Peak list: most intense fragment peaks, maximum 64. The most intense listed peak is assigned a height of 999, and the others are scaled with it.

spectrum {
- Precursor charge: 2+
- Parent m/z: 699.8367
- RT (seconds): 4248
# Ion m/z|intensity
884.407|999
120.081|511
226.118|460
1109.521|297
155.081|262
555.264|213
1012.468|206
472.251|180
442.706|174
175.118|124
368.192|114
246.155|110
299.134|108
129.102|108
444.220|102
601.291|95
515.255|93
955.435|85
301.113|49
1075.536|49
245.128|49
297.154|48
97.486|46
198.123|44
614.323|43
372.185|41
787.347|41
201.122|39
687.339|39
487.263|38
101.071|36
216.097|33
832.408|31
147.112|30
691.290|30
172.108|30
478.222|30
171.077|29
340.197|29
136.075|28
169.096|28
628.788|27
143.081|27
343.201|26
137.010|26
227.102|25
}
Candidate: AAFPGAPGEEPEAR
Probability: 99%
Other candidates: none found
Modifications: none
Formula: C61H91N17O21
Monoisotopic mass: 1397.6575 Da
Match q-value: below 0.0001
Stretches of unproven order: G8-E9, P11-E12
Assigned peaks: imm F (120.081) | b2 (143.081) | internal PG (155.081) | internal AP (169.096) | y1 (175.118) | internal PGA (226.118) | internal EP (227.102) | internal FP (245.128) | y2 (246.155) | y8++ (442.706) | b5 (444.220) | y4 (472.251) | y9++ (478.222) | a6 (487.263) | b6 (515.255) | y11++ (555.264) | y5 (601.291) | y12++ (628.788) | y7 (787.347) | y8 (884.407) | y9 (955.435) | y10 (1012.468) | y11 (1109.521)

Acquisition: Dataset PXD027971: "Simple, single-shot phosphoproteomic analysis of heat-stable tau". Species listed for the study: Macaca mulatta and Rattus norvegicus. Conditions of this sample: material: dorsolateral prefrontal cortex; time: 19.5 years of age; age group: aged, low tau phosphorylation; extract: heat-stable fraction, total lysate (unenriched). Proteins were subjected to digestion with trypsin. Tandem mass spectra were obtained on Q Exactive.